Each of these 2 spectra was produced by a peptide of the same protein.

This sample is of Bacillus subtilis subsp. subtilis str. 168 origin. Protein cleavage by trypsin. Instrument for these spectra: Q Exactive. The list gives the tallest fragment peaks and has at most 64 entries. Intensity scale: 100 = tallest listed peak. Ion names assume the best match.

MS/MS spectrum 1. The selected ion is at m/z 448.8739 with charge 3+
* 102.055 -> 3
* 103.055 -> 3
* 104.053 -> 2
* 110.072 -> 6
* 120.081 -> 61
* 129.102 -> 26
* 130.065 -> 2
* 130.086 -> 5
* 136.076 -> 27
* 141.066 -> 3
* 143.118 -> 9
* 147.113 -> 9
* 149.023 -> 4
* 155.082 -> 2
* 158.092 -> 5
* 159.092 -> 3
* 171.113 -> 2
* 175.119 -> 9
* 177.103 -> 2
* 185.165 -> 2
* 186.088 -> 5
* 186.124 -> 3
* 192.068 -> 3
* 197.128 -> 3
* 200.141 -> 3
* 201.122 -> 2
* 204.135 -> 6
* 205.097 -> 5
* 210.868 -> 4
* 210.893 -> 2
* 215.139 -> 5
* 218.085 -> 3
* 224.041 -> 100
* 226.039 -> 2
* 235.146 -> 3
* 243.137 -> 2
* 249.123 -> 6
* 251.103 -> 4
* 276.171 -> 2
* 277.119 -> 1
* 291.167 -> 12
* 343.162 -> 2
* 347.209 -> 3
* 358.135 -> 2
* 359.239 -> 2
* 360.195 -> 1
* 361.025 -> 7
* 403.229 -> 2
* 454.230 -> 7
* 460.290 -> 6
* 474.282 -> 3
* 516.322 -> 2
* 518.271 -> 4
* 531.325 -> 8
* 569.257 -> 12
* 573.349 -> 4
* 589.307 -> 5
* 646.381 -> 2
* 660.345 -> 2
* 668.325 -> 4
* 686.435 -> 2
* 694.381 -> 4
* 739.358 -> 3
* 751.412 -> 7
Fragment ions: 147.113: y1 +K, 204.135: y2 +G, 291.167: y3 +S, 454.230: y4 +Y, 569.257: y5 +D, 668.325: y6 +V, 739.358: y7 +A, 186.088: b2 +NA, 358.135: b4 +GD, 129.102: y1-H2O, 130.086: y1-NH3, 186.124: y2-H2O, 158.092: a2, 120.081: immonium F, 136.076: immonium Y
Plausible peptides:
1. NAGDFTAVDYSGK (confidence 0.99)

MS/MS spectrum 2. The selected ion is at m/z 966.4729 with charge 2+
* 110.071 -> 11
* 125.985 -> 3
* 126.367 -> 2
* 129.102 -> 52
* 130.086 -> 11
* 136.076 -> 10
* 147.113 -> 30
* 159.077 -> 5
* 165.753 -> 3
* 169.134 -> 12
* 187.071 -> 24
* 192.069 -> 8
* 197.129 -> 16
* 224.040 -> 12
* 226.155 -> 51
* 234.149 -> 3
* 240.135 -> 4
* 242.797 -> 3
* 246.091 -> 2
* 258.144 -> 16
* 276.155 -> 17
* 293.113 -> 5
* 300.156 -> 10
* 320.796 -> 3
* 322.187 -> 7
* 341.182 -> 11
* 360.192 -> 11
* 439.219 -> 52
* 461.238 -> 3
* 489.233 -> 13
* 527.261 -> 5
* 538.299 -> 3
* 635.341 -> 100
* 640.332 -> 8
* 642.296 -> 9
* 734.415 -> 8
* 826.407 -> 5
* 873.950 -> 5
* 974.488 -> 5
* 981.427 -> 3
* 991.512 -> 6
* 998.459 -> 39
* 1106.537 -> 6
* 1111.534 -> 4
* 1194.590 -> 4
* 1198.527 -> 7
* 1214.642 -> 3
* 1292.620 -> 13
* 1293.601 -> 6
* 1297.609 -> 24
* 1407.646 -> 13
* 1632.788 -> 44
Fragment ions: 147.113: y1 +K, 276.155: y2 +E, 439.219: y3 +Y, 635.341: y5 +PV, 734.415: y6 +V, 991.512: y8 +QE, 1106.537: y9 +D, 1292.620: y10 +W, 1407.646: y11 +D, 1632.788: y13 +PK, 187.071: b2 +GE, 300.156: b3 +L, 640.332: b6 +PKD, 826.407: b7 +W, 1198.527: b10 +DQE, 1297.609: b11 +V, 129.102: y1-H2O, 130.086: y1-NH3, 258.144: y2-H2O, 974.488: y8-NH3, 159.077: a2, 169.134: int. VP-CO, 197.129: int. VP, 226.155: int. PK, 293.113: int. YE, 341.182: int. PKD, 360.192: int. PVY, 489.233: int. PVYE, 527.261: int. PKDW, 136.076: immonium Y
Plausible peptides:
1. GELPKDWDQEVPVYEK (confidence 0.99)

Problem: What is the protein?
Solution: Transketolase (tkt, P45694).

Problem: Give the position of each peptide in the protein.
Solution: GELPKDWDQEVPVYEK (335-350), NAGDFTAVDYSGK (391-403).

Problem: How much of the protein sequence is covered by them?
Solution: They account for 29 of the protein's 667 residues (4%).